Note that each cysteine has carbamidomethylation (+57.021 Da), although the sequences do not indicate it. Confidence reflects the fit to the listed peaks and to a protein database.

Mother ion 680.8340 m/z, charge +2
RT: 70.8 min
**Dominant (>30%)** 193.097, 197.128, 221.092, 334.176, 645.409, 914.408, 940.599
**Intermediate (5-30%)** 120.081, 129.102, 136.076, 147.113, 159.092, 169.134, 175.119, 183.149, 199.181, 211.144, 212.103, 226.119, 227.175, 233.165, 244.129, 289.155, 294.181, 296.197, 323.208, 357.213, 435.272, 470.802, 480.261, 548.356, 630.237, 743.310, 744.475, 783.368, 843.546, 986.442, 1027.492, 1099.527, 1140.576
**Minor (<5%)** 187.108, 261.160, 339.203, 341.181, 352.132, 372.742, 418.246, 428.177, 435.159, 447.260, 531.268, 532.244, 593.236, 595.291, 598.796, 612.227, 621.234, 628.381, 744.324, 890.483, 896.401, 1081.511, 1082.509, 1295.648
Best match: GYLIMTSDWFK
Probability correct: 99%
Elemental formula: C65H93N13O17S; Theoretical neutral mass: 1359.6533 Da; Share of listed intensity explained: 35%; Bonds covered: 8 of 10; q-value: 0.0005; Source protein: Bleomycin hydrolase (PSYICH_LOCUS9097, A0A9P0CQS6); Neutral mass: 1359.653 Da; Residues whose order the peaks leave open: G1-Y2, T6-S7
Annotation:
ion	m/z
y1	147.113
y2	294.181
y3	480.261
y4	595.291
y6	783.368
y7	914.408
y8	1027.492
y9	1140.576
b2	221.092
b3	334.176
b4	447.260
y1-H2O	129.102
y7-H2O	896.401
a2	193.097
immonium F	120.081
immonium Y	136.076
immonium W	159.092

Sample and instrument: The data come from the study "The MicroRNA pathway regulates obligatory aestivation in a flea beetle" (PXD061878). Sample organism: Psylliodes chrysocephalus. The sample: material: whole body, adult females (pool of 4). Digestion: trypsin. Setup: Q Exactive, HCD.